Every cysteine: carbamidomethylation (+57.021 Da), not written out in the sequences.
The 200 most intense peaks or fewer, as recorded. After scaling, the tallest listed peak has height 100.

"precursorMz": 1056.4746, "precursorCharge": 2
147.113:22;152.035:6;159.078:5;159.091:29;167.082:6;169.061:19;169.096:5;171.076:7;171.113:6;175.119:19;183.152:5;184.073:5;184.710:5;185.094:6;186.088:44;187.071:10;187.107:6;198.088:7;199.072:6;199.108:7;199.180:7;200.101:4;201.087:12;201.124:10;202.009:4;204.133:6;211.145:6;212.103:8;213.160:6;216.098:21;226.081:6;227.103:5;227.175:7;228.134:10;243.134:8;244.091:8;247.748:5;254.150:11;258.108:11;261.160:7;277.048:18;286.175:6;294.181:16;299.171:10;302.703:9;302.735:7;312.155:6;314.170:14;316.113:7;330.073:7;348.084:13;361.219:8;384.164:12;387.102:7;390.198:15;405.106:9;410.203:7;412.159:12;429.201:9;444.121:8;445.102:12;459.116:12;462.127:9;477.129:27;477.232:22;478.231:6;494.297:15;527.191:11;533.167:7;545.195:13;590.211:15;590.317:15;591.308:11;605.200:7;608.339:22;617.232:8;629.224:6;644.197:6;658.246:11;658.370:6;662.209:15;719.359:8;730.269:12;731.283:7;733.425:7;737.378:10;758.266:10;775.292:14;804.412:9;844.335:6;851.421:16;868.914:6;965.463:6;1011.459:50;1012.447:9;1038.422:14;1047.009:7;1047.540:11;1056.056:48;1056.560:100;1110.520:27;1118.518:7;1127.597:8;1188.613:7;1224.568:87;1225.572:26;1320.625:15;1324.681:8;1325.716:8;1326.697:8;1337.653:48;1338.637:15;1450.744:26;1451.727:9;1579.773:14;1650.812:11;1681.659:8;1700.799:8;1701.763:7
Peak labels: 147.11 is y1 | 294.18 is y2 | 494.30 is y4 | 608.34 is y5 | 737.38 is y6 | 851.42 is y7 | 1011.46 is y8 | 1110.52 is y9 | 1224.57 is y10 | 1337.65 is y11 | 1450.74 is y12 | 1579.77 is y13 | 1650.81 is y14 | 187.07 is b2 | 462.13 is b4 | 533.17 is b5 | 662.21 is b6 | 775.29 is b7 | 591.31 is y5-NH3 | 1320.63 is y11-NH3 | 169.06 is b2-H2O | 330.07 is b3-NH3 | 444.12 is b4-H2O | 445.10 is b4-NH3 | 644.20 is b6-H2O | 758.27 is b7-NH3 | 159.08 is a2 | 199.18 is internal-LI-CO | 201.09 is internal-AE | 201.12 is internal-SL | 216.10 is internal-NE-CO | 226.08 is internal-NE-H2O | 227.18 is internal-LI | 228.13 is internal-IN | 243.13 is internal-EL | 244.09 is internal-NE | 261.16 is internal-LF | 314.17 is internal-AEL | 316.11 is internal-DAE | 405.11 is internal-Q[Deamidated]CD | 429.20 is internal-DAEL | 1225.57 is y10 isotope
Match: GQ[Deamidated]CDAELINVCNENSLFK, 0.85
Modified residues: deamidation on Q2
Mass error: +2.2 ppm
Bond coverage: 14 of 17
Protein: Probable clathrin heavy chain 1 (chc-1, P34574)
Protein positions: 926-943
Protein's organism: Caenorhabditis elegans
Precursor neutral mass: 2110.935 Da

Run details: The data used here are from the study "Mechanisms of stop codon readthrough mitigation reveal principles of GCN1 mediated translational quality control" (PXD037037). Organisms in this study: Caenorhabditis elegans and Homo sapiens. Protein digestion was performed with trypsin. The instrument was Q Exactive HF, and the fragmentation method was HCD.